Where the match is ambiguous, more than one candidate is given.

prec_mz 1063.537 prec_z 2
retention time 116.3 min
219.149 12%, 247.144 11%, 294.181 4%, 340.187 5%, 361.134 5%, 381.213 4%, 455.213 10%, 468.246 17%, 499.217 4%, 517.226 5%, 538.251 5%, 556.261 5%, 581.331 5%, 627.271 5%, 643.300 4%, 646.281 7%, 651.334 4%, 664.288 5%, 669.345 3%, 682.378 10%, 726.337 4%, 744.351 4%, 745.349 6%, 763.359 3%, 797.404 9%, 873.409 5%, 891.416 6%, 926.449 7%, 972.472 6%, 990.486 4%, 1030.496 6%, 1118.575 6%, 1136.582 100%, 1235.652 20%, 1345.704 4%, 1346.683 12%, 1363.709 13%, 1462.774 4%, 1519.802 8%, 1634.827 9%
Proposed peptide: VFTGSDGVQVPLEDTISSFK
Chance of being right: 0.99
Mods: none; Elemental formula: C95H148N22O33; Calculated monoisotopic mass: 2125.0579 Da; Share of listed intensity explained: 89%; Order taken from the database: V1-F2, T3-S5, P11-L12, F19-K20
Peak assignments:
y2: 294.181
y3: 381.213
y4: 468.246
y5: 581.331
y6: 682.378
y7: 797.404
y8: 926.449
y10: 1136.582
y11: 1235.652
y12: 1363.709
y13: 1462.774
y14: 1519.802
y15: 1634.827
b2: 247.144
b7: 664.288
b8: 763.359
b9: 891.416
b10: 990.486
y10-18: 1118.575
y12-18: 1345.704
y12-17: 1346.683
b7-18: 646.281
b8-18: 745.349
b9-18: 873.409
b10-18: 972.472
a2: 219.149
internal-PLE: 340.187
internal-TGSD: 361.134
internal-PLED: 455.213
internal-PLEDT: 556.261
internal-PLEDTI: 669.345

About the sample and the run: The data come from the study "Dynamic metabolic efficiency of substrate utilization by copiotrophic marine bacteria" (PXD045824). The study's record names Alteromonas macleodii and Ruegeria pomeroyi DSS-3. Conditions of this sample: strain: DSS-3; material: cells; medium: glucose + acetate. The peptides come from proteins digested with trypsin. Acquisition instrument: Orbitrap Fusion.